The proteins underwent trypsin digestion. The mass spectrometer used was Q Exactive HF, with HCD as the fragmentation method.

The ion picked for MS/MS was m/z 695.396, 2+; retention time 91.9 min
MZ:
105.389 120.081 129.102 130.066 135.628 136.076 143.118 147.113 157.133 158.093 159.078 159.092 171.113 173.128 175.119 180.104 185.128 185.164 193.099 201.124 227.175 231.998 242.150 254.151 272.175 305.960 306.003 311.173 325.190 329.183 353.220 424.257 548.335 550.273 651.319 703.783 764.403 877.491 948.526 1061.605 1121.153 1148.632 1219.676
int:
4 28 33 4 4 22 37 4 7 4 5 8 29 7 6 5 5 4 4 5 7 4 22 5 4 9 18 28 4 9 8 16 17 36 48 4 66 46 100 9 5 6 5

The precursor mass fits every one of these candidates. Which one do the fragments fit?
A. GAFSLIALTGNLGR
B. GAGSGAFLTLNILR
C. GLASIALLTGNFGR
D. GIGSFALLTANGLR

C; GLASIALLTGNFGR. Tally of matched b and y ions: 1 for A, 1 for B, 12 for C and 3 for D.

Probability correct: 0.99
Ions assigned: 120.081: imm F | 143.118: a2 | 157.133: internal LA-CO | 158.093: y1-NH3 | 159.078: internal AS | 171.113: b2 | 173.128: internal SI-CO | 175.119: y1 | 185.128: internal LA | 201.124: internal SI | 227.175: internal LL | 242.150: b3 | 311.173: b4-H2O | 329.183: b4 | 424.257: b5-H2O | 550.273: y5 | 651.319: y6 | 764.403: y7 | 877.491: y8 | 948.526: y9 | 1061.605: y10 | 1148.632: y11 | 1219.676: y12